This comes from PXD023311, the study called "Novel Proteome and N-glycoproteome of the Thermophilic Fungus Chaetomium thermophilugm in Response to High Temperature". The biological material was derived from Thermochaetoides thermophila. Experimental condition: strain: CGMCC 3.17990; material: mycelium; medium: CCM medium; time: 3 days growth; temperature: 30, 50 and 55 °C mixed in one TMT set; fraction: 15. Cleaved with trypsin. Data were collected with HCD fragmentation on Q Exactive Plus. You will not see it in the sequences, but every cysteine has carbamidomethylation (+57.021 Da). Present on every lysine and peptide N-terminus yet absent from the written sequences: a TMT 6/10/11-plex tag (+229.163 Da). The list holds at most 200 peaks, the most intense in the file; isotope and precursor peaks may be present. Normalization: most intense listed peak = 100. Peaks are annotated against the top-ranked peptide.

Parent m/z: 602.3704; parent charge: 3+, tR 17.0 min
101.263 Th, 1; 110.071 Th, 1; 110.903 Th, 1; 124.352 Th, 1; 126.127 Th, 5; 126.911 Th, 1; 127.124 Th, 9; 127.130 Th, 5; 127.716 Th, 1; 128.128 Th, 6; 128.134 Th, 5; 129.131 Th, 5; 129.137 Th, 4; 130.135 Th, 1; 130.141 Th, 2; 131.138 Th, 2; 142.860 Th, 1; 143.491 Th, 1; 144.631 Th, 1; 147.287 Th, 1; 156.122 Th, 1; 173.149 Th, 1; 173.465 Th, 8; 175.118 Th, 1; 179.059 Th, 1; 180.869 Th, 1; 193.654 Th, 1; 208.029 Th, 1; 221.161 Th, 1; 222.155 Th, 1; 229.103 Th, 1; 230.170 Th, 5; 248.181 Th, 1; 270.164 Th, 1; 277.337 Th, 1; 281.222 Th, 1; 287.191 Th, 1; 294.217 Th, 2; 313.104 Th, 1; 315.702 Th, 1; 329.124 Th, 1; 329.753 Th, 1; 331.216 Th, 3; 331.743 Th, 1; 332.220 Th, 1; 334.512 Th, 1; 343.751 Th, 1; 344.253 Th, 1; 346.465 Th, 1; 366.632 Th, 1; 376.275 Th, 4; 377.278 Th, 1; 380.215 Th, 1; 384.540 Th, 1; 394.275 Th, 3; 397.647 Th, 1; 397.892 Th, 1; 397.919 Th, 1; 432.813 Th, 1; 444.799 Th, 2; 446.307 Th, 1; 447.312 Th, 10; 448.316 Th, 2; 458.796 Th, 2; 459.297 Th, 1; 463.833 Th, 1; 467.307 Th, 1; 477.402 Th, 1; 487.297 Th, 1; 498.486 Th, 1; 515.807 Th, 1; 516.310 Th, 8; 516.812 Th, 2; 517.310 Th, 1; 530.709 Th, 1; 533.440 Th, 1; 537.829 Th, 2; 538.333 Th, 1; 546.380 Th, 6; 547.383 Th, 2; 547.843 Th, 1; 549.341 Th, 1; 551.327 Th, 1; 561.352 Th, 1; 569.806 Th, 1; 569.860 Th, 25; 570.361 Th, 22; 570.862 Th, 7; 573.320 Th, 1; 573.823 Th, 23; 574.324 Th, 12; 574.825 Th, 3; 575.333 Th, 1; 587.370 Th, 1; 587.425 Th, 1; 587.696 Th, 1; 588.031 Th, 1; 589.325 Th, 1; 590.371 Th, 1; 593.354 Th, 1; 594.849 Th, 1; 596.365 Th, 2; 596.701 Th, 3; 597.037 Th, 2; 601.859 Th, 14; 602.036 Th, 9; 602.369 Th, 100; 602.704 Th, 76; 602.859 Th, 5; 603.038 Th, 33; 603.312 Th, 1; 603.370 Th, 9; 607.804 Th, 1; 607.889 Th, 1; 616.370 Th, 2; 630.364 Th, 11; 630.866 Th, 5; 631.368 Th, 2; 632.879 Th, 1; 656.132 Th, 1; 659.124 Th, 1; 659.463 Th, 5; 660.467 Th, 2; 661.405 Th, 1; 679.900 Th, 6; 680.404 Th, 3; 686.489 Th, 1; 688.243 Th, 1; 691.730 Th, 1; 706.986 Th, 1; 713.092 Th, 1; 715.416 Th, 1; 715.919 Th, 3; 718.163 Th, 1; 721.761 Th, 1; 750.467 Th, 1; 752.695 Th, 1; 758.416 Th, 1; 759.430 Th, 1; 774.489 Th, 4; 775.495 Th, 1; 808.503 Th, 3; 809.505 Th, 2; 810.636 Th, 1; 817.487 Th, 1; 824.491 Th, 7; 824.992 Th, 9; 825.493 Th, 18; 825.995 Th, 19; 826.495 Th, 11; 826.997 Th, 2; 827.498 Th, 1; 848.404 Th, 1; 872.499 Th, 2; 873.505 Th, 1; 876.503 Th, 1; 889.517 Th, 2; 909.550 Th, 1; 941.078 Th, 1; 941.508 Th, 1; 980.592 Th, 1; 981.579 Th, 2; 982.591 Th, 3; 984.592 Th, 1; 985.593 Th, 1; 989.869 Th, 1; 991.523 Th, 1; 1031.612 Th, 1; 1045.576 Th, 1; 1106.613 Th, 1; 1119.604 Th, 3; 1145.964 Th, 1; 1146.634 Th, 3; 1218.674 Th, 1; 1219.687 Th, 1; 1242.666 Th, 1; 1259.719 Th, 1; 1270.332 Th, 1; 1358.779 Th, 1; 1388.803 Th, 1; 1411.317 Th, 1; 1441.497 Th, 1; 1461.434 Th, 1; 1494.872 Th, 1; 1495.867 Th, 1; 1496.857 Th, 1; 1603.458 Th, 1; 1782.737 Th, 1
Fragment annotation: y1+ = 376.28; y2+ = 447.31; y3+ = 546.38; y4+ = 659.46; y5+ = 774.49; y6+ = 889.52; y8+ = 1119.60; y9+ = 1218.67; b1+ = 587.43; b1++ = 294.22; b2+ = 686.49; b2++ = 343.75; b3++ = 394.28; b4++ = 458.80; b5+ = 1031.61; b5++ = 516.31; b6+ = 1146.63; b6++ = 573.82; b7+ = 1259.72; b7++ = 630.36; b8+ = 1358.78; b8++ = 679.90; b9++ = 715.42; p-H2O+++ = 596.37; p+++ = 602.37; whole tag = 230.17; reporter ion = 126.13; reporter ion = 127.12; reporter ion = 127.13; reporter ion = 128.13; reporter ion = 128.13; reporter ion = 129.13; reporter ion = 129.14; reporter ion = 130.14; reporter ion = 130.14; reporter ion = 131.14; b2++ M+1 = 344.25; y1+ M+1 = 377.28; y2+ M+1 = 448.32; b4++ M+1 = 459.30; b5++ M+1 = 516.81; b5++ M+2 = 517.31; y3+ M+1 = 547.38; b6++ M+1 = 574.32; b6++ M+2 = 574.83; p-H2O+++ M+1 = 596.70; p-H2O+++ M+2 = 597.04; p+++ M+1 = 602.70; p+++ M+2 = 603.04; p+++ M+3 = 603.37; b7++ M+1 = 630.87; b7++ M+2 = 631.37; y4+ M+1 = 660.47; b8++ M+1 = 680.40; y5+ M+1 = 775.50; y9+ M+1 = 1219.69
Candidates: {"KVTEDDLVAK": "99%"}
Mods: only the fixed ones
Elemental formula: C72[13C]12H144N15[15N]3O24
Calculated mass: 1804.0914 Da
Precursor error: -1.2 ppm
Backbone bonds with an ion: 9 of 9
From protein: Nuclear segregation protein (Bfr1)-like protein (CTHT_0030150, G0S3P7)
Precursor neutral mass: 1804.089 Da
Order not fixed by the main ion series: none